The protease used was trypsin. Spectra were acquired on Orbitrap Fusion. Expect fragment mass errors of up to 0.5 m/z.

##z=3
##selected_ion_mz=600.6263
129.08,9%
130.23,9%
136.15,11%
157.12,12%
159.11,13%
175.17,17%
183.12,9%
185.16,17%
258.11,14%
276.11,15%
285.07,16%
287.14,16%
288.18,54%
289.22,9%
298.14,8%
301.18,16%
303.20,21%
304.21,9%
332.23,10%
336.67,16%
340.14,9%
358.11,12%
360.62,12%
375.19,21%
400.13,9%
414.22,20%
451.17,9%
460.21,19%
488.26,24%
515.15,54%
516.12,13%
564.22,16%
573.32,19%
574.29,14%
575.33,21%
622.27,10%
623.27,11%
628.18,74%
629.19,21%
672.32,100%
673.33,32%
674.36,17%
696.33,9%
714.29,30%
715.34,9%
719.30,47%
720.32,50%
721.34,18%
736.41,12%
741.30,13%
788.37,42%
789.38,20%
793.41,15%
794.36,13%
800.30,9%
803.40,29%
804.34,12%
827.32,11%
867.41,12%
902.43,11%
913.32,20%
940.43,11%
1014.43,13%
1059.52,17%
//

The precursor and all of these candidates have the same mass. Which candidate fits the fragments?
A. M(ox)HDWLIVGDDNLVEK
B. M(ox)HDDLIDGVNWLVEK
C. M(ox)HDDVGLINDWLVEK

M(ox)HDDLIDGVNWLVEK, labeled B. Matched b and y ions: 6 for A, 15 for B and 11 for C.

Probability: 99%
Annotated peaks: 276.11 y2, 375.19 y3, 488.26 y4, 674.36 y5, 788.37 y6, 1059.52 y9, 285.07 b2, 400.13 b3, 515.15 b4, 628.18 b5, 741.30 b6, 913.32 b8, 564.22 b10(2+), 129.08 y1-H2O, 258.11 y2-H2O or b4(2+), 827.32 b14(2+) or y14(2+), 159.11 imm W, 516.12 b4 13C, 629.19 b5 13C, 789.38 y6 13C